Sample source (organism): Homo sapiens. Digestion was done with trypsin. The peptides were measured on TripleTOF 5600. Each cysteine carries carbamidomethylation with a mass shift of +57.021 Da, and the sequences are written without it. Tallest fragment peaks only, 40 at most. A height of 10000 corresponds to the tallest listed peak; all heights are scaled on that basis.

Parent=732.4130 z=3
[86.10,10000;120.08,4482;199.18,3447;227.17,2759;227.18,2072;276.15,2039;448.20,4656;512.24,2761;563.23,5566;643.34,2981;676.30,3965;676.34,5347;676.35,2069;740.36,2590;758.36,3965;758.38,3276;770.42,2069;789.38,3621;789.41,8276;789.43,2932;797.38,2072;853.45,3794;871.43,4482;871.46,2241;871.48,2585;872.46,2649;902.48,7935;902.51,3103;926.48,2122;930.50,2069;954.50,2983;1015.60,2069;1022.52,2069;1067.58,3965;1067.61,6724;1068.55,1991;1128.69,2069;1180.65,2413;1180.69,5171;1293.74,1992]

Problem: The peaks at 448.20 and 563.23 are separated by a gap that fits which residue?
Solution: Here the gap is 115.03, a match for aspartate (D) with its residue mass of 115.03.

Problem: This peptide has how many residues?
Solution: A total of 22 residues.

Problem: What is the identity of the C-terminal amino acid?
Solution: K, lysine.

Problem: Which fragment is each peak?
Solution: 276.15 y2, 448.20 y4, 563.23 y5, 676.30 y6, 789.41 y7, 902.48 y8, 643.34 b8, 758.38 b9, 871.46 b10, 1067.58 b12, 1180.65 b13, 1293.74 b14, 512.24 b7-H2O, 740.36 b9-H2O, 853.45 b10-H2O, 86.10 imm(L/I)

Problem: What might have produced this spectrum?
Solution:
1) TGVGGTGIDIPVLLLLIDGDEK (confidence 99%)